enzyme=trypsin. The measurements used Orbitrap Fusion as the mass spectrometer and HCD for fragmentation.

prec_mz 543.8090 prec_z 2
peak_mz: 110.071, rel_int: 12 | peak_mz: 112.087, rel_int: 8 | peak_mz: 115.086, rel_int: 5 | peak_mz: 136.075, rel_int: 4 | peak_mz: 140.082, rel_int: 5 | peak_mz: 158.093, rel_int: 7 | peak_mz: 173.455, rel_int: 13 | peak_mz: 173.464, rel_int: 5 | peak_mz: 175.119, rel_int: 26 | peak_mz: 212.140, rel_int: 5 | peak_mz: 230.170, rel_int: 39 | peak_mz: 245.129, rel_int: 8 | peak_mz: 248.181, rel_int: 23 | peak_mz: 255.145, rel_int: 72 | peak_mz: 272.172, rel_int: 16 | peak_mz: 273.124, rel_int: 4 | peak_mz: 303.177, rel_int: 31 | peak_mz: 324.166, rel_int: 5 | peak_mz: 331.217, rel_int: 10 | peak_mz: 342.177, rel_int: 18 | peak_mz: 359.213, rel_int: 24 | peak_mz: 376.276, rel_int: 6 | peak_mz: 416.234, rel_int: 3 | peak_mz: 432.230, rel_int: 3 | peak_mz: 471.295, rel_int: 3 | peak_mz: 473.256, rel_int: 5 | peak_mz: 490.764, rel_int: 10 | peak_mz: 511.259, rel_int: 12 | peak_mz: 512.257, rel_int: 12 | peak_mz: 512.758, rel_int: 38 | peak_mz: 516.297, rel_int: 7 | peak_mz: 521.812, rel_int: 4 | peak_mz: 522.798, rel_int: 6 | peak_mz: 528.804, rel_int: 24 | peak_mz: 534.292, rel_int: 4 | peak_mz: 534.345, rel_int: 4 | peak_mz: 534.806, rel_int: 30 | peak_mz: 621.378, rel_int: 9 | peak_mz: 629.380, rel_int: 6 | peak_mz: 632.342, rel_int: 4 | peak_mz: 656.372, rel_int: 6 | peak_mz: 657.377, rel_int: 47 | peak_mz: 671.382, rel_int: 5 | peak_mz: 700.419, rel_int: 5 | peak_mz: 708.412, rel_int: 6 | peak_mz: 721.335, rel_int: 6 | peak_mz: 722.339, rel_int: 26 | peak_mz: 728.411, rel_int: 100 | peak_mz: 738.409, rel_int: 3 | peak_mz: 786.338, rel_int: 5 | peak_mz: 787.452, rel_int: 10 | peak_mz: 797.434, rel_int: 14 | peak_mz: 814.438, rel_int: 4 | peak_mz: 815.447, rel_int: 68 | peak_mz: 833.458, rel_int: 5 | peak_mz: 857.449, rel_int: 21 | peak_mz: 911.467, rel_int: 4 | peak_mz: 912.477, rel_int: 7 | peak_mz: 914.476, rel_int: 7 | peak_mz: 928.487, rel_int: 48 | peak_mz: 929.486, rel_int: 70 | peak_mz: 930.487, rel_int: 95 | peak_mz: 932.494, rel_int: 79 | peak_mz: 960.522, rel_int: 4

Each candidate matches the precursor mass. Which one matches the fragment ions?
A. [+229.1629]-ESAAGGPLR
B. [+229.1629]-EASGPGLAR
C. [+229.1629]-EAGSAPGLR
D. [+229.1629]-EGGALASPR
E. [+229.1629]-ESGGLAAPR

Answer: D

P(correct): 99%
Annotated peaks: 112.087 (immonium R-17), 158.093 (y1-17), 175.119 (y1), 230.170 (whole tag), 255.145 (y2-17), 272.172 (y2), 331.217 (a1), 342.177 (y3-17), 359.213 (b1), 416.234 (b2), 473.256 (b3), 534.806 (p-18^2+), 629.380 (a5), 657.377 (b5), 671.382 (y7), 700.419 (a6), 728.411 (b6), 787.452 (a7), 797.434 (b7-18), 815.447 (b7)